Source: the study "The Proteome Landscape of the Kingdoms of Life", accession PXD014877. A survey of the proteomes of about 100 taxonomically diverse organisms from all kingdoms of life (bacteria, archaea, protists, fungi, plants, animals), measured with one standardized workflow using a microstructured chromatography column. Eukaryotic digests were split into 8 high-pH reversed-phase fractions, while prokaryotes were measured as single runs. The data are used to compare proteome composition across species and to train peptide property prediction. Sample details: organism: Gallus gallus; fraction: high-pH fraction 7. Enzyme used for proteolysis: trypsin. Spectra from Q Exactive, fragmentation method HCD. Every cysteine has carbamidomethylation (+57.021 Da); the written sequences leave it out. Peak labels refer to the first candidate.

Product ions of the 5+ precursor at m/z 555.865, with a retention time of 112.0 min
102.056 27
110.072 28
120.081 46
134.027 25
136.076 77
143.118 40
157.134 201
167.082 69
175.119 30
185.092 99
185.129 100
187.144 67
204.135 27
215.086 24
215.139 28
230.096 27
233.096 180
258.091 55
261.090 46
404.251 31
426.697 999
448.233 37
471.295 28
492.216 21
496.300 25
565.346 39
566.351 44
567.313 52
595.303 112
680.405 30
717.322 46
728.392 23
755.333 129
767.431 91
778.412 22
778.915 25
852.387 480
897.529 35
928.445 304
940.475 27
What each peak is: 175.119 (y1), 496.300 (y4), 778.412 (y13^2+), 717.322 (b6), 102.056 (E immonium), 110.072 (H immonium), 120.081 (F immonium), 136.076 (Y immonium), 778.915 (y13^2+ 13C)
Putative IDs:
#1 LHDSTYVEDCTFQQHGTFIHALR, probability 60%
Precursor neutral mass: 2774.289 Da